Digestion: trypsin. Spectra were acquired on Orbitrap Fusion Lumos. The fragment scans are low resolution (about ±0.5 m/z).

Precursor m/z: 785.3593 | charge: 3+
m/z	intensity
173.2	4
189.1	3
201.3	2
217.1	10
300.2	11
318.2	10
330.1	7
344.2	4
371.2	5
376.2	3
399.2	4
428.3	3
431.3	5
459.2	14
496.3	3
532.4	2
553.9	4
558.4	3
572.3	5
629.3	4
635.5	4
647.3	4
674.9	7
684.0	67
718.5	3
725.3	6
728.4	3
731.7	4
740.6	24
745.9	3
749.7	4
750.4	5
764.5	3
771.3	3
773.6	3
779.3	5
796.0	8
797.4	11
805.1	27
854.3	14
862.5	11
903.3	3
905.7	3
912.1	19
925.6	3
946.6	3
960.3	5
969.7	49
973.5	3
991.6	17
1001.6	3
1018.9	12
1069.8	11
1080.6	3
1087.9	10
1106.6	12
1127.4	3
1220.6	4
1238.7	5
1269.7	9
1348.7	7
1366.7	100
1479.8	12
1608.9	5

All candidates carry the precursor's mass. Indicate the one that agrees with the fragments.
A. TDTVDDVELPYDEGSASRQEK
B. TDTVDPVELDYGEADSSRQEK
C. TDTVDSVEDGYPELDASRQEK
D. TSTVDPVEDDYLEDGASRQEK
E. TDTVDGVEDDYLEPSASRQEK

Option A. Ion types: b and y; matched: 26 for A, 16 for B, 11 for C, 5 for D and 12 for E.

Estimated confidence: 99%
Interpreted peaks: 189.1 = a2 | 217.1 = b2 | 300.2 = b3-H2O | 318.2 = b3 | 399.2 = b4-H2O | 496.3 = y9++ | 532.4 = b5 | 553.9 = y10++ | 635.5 = y11++ | 674.9 = y12-H2O++ | 684.0 = y12++ | 718.5 = y6 | 728.4 = b7-H2O | 740.6 = y13++ | 796.0 = y14-H2O++ | 805.1 = y14++ | 854.3 = b16++ or y15++ | 862.5 = y8 | 912.1 = y16++ | 969.7 = y17++ | 973.5 = y9-H2O | 991.6 = y9 | 1018.9 = y18++ | 1069.8 = y19++ | 1106.6 = y10 | 1269.7 = y11 | 1348.7 = y12-H2O | 1366.7 = y12 | 1479.8 = y13 | 1608.9 = y14